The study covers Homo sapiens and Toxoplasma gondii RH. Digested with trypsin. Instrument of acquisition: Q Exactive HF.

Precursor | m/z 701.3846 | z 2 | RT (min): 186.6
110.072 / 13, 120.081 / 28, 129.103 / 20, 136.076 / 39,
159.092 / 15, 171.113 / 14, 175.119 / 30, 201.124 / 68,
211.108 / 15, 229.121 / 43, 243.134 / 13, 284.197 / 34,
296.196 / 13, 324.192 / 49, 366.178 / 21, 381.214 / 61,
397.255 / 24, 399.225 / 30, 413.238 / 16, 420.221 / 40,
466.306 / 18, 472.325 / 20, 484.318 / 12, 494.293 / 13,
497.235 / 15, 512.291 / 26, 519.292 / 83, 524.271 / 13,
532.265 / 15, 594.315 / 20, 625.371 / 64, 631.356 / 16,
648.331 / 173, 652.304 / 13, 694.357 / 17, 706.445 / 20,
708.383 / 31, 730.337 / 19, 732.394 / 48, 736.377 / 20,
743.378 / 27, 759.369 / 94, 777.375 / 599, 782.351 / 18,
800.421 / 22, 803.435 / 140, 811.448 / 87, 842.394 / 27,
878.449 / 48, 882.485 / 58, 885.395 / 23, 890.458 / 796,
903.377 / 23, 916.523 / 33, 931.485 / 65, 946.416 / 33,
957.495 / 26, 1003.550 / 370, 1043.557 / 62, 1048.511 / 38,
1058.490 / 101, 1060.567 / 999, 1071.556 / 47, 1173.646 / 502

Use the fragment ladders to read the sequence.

The precursor at m/z 701.3846 with charge 2+ has a neutral mass of 1400.755 Da.

y series from the C-terminal end, starting value H2O + H+ (19.018):
y1 175.119: +156.101 = R
y? 420.221: +245.102 = tentatively M + N, order unknown
y? 519.292: +99.071 = V
y? 648.331: +129.039 = E
y? 777.375: +129.044 = E
y? 890.458: +113.083 = L/I
y? 1003.550: +113.092 = L/I
y? 1060.567: +57.017 = G
y? 1173.646: +113.079 = L/I
Step from the final y ion to the whole peptide (MH+): 228.12 = tentatively D + L/I, or E + V, order unknown

Beginning at a proton (1.007), read the b ions from the N-terminus:
b2 229.121: +228.114 = tentatively D + L/I, or E + V, order unknown
b4 399.225: +170.104 = tentatively A + V, or G + L/I, order unknown

Sequence with mass gaps: <gap 228.114>LGLLEEV<gap 245.102>R. L stands for leucine or isoleucine, which have the same mass.

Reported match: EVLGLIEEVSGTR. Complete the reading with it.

228.114 = EV (calculated 228.111)
245.102 = SGT (calculated 245.101)
The whole peptide comes to 1400.751 Da, against 1400.755 measured.

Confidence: 99%
Annotation: 171.113 = int(LG); 175.119 = y1; 201.124 = a2; 211.108 = b2-H2O; 229.121 = b2; 243.134 = int(IE); 284.197 = int(LGL); 324.192 = b3-H2O; 381.214 = b4-H2O; 399.225 = b4; 413.238 = int(GLIE); 420.221 = y4; 494.293 = b5-H2O; 519.292 = y5; 648.331 = y6; 759.369 = y7-H2O; 777.375 = y7; 890.458 = y8; 1003.550 = y9; 1060.567 = y10; 1173.646 = y11